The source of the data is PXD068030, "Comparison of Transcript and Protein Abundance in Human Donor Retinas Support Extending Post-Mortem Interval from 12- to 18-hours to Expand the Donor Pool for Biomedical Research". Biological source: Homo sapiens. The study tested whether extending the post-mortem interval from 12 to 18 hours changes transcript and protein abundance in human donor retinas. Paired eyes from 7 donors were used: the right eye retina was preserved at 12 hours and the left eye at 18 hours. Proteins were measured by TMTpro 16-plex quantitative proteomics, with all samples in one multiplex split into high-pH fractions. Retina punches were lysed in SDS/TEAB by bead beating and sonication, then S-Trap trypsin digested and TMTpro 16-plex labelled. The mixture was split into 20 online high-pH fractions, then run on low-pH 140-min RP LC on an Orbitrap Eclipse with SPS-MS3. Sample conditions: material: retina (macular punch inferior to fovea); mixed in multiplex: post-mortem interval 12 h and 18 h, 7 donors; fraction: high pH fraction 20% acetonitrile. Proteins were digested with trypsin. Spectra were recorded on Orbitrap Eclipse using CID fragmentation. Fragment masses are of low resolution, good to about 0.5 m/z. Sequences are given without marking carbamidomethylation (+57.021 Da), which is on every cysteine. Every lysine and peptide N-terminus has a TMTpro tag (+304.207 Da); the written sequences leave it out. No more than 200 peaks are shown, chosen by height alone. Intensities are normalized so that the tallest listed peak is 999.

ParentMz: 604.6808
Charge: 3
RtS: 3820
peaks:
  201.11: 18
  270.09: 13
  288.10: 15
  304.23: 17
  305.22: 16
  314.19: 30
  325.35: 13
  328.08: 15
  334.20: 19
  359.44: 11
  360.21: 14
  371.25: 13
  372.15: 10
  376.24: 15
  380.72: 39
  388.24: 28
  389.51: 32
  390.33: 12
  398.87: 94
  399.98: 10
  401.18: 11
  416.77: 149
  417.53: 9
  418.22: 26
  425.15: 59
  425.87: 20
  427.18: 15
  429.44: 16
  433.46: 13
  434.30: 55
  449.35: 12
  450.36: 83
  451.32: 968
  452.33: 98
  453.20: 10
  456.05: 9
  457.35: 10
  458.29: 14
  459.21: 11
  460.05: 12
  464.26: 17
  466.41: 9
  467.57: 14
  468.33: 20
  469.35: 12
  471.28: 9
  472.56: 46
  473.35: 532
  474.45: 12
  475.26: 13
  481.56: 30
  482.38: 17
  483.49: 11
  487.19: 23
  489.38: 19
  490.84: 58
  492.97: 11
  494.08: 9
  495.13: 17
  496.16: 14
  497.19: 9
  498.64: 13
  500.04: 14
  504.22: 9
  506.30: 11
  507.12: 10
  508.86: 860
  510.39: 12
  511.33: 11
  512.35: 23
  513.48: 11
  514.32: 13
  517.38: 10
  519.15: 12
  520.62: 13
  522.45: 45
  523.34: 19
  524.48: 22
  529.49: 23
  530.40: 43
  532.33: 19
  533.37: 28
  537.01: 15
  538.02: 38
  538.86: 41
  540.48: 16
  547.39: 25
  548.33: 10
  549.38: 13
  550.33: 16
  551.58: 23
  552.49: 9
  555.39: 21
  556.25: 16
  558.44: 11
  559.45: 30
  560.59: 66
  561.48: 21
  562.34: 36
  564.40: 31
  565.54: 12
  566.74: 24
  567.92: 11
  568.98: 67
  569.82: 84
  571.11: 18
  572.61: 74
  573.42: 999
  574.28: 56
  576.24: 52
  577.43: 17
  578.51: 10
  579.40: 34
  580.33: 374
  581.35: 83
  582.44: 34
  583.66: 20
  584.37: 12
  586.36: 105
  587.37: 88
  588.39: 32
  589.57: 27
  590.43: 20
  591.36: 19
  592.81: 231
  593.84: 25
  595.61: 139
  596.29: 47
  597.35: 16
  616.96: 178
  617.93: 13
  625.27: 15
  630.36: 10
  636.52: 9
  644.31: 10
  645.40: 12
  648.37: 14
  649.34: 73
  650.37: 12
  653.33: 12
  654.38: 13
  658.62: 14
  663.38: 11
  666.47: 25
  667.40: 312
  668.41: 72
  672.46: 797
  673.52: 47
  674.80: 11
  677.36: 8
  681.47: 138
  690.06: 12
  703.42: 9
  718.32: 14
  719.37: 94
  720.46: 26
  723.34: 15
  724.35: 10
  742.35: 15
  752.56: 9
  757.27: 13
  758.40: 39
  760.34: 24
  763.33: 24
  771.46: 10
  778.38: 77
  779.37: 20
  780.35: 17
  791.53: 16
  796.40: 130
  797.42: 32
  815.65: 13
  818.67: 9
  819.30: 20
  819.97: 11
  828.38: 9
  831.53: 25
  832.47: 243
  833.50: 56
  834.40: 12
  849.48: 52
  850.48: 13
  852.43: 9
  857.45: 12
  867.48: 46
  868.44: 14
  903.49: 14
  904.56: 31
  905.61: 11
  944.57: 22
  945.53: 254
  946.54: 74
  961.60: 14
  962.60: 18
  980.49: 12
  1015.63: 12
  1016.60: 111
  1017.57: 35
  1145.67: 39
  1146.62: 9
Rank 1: DEGLLLAESEK (99%)
Modified residues: only the fixed ones
Bonds covered: 7 of 10
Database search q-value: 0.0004
Protein match: Rootletin (CROCC, Q5TZA2)
Protein positions: 1050-1060
Precursor neutral mass: 1811.021 Da
Order not fixed by the main ion series: D1-L4
Assignments: 398.87 = y4++ | 416.77 = b5++ | 451.32 = y1+ | 452.33 = y1+ isotope | 473.35 = b6++ | 490.84 = y6++ | 508.86 = b7++ | 547.39 = y7++ | 562.34 = y2-H2O+ | 573.42 = b8++ | 580.33 = y2+ | 581.35 = y2+ isotope | 616.96 = b9++ | 649.34 = y3-H2O+ | 650.37 = y3-H2O+ isotope | 667.40 = y3+ | 668.41 = y3+ isotope | 672.46 = b10-H2O++ | 681.47 = b10++ | 719.37 = b4+ | 720.46 = b4+ isotope | 778.38 = y4-H2O+ | 779.37 = y4-H2O+ isotope | 796.40 = y4+ | 797.42 = y4+ isotope | 832.47 = b5+ | 833.50 = b5+ isotope | 867.48 = y5+ | 868.44 = y5+ isotope | 945.53 = b6+ | 946.54 = b6+ isotope | 1016.60 = b7+ | 1017.57 = b7+ isotope | 1145.67 = b8+ | 1146.62 = b8+ isotope